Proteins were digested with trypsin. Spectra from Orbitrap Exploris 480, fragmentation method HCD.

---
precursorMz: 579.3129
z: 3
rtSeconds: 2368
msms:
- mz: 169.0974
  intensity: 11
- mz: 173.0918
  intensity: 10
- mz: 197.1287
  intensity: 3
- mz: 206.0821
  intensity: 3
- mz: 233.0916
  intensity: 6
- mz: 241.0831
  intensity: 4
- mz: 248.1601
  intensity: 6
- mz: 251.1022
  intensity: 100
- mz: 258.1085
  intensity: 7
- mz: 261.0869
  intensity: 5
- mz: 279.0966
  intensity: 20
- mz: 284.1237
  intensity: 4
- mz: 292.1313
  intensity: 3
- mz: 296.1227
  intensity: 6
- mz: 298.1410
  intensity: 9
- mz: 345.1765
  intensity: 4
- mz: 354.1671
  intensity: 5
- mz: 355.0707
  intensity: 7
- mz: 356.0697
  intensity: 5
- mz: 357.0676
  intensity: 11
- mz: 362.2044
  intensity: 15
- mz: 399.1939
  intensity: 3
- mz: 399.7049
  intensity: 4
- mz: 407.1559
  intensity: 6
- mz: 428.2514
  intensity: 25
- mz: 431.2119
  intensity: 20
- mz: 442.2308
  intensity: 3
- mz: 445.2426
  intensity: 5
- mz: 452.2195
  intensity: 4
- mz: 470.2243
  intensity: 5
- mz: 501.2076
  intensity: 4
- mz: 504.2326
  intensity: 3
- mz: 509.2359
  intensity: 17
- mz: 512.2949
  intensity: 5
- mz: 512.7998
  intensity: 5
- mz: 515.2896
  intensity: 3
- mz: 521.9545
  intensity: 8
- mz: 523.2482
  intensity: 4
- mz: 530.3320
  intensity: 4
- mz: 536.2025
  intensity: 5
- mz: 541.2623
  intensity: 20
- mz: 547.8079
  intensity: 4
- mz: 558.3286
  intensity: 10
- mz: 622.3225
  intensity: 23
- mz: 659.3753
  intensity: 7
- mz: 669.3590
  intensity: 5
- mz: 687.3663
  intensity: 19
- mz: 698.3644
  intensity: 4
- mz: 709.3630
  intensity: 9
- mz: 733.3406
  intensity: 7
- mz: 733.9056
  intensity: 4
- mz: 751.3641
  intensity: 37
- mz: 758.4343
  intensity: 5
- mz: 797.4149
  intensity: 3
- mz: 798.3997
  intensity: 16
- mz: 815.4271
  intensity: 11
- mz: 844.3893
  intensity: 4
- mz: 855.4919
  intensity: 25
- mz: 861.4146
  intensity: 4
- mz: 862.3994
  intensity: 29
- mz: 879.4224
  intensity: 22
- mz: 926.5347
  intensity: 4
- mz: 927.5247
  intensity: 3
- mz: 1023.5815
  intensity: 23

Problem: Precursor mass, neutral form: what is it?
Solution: 1734.917 Da [(m/z − 1.00728) × 3].

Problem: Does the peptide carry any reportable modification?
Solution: Modifications to report: none.

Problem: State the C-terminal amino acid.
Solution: Lysine [K].

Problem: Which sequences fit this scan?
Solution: TAPAETAAPAPVEKSPAK (confident, 99%)

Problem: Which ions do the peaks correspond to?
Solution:
530.3320: y(5)
659.3753: y(6)
758.4343: y(7)
855.4919: y(8)
428.2514: y(8) 2+
926.5347: y(9)
1023.5815: y(10)
512.2949: y(10) 2+
547.8079: y(11) 2+
698.3644: y(14) 2+
733.9056: y(15) 2+
173.0918: b(2)
470.2243: b(5)
452.2195: b(5)-H2O
442.2308: a(5)
512.7998: y(10) 2+ isotope